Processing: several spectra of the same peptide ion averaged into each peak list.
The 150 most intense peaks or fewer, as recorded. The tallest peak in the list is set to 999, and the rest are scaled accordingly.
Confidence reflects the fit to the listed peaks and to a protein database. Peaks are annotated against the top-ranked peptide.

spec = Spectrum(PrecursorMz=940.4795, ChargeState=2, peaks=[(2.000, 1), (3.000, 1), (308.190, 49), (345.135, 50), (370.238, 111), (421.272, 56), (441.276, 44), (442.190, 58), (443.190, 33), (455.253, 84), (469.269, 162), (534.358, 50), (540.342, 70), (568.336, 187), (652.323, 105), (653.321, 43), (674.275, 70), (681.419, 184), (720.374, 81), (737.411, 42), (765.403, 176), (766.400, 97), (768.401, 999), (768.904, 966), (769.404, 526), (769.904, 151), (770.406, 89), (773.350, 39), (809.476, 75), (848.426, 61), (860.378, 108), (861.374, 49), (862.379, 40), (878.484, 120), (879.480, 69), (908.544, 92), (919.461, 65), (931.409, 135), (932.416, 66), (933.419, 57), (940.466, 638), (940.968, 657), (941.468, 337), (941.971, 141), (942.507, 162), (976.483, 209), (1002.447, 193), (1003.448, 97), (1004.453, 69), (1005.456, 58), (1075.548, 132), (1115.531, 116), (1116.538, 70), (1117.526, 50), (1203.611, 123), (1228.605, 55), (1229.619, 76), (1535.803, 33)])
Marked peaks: 674.28: y5 | 773.35: y6 | 860.38: y7 | 931.41: y8 | 1002.45: y9 | 1115.53: y10 | 1228.61: y11 | 1535.80: y14 | 768.40: y14^2 | 345.14: b4 | 442.19: b5 | 652.32: b7 | 765.40: b8 | 878.48: b9 | 737.41: a8 | 940.47: precursor^2 | 308.19: int PPL | 421.27: int PPLL | 534.36: int PPLLL | 443.19: b5 iso1 | 653.32: b7 iso1 | 766.40: b8 iso1 | 768.90: y14^2 iso1 | 769.40: y14^2 iso2 | 769.90: y14^2 iso3 | 861.37: y7 iso1 | 862.38: y7 iso2 | 879.48: b9 iso1 | 932.42: y8 iso1 | 933.42: y8 iso2 | 940.97: precursor^2 iso1 | 941.47: precursor^2 iso2 | 941.97: precursor^2 iso3 | 1003.45: y9 iso1 | 1004.45: y9 iso2 | 1005.46: y9 iso3 | 1116.54: y10 iso1 | 1117.53: y10 iso2 | 1229.62: y11 iso1
Peptide call: ASGEPPLLLAASVHC(+57.02)AMR (confidence 99%)
Chemical formula: C80H134N24O24S2 | Stretches of unproven order: A1-E4, P6-L7, H14-R18

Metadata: Taxon: Zea mays. Note that fragmentation was by CID.